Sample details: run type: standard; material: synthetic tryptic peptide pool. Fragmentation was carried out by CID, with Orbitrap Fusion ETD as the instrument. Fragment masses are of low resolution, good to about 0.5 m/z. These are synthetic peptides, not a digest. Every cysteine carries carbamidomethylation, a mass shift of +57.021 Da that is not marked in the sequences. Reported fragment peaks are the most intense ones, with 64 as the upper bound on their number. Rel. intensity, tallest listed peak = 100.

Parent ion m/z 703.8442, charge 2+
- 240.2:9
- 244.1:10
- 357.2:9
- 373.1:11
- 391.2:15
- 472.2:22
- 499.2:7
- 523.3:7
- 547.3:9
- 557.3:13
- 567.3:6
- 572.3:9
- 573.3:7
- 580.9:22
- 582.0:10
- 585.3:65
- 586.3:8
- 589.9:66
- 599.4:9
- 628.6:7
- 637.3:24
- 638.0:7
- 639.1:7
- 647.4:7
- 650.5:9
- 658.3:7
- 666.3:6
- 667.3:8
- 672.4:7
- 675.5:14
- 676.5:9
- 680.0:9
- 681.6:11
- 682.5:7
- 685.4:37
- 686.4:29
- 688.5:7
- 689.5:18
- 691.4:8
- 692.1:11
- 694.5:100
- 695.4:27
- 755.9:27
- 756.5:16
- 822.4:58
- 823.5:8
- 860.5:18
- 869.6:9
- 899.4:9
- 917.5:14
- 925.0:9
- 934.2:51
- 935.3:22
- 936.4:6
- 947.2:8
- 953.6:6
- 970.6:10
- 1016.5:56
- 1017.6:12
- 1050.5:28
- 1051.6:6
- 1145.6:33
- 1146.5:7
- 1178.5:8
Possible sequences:
1) DIQDLKFGVEQD [99%]
PTMs: none
Monoisotopic mass: 1405.6725 Da
Precursor mass error: +0.9 ppm
Bonds covered: 8 of 11
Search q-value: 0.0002
Peptide ends: one end was not made by the enzyme
Residues the ladder does not order: D1-I2, K6-F7, Q11-D12
Peak annotations:
- 244.1: y2-18
- 357.2: b3
- 373.1: y3-18
- 391.2: y3
- 472.2: b4
- 547.3: y5
- 557.3: a5
- 567.3: b5-18
- 585.3: b5
- 586.3: b5+i
- 589.9: y10^2
- 637.3: b11^2 or y11-18^2
- 685.4: a6
- 822.4: y7
- 823.5: y7+i
- 860.5: b7
- 899.4: b8-18
- 917.5: b8
- 1016.5: b9
- 1017.6: b9+i
- 1050.5: y9
- 1051.6: y9+i
- 1145.6: b10
- 1146.5: b10+i
- 1178.5: y10